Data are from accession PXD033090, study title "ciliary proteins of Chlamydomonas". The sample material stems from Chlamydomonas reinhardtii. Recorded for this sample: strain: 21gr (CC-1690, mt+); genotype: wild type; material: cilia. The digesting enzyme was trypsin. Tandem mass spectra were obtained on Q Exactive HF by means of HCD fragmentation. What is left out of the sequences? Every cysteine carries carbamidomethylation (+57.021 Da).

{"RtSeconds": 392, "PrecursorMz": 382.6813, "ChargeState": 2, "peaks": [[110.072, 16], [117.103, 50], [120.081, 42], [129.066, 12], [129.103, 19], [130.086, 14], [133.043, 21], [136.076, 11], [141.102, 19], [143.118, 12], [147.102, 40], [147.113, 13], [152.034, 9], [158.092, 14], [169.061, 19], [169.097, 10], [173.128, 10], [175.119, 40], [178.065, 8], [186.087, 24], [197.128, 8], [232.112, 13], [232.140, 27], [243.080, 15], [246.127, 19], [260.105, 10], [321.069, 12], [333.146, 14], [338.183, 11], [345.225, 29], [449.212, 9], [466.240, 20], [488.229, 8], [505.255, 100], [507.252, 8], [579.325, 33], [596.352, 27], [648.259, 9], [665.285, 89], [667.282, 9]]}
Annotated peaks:
175.119 y1 +R
232.140 y2 +G
345.225 y3 +L
505.255 y4 +C
260.105 b3 +MGA
158.092 y1-NH3
488.229 y4-NH3
232.112 a3
133.043 imm. C(cam)
Peptide call: MGACLGR
Certainty: 90%
Bond coverage: 4 of 6
Residues the ladder does not order: M1-A3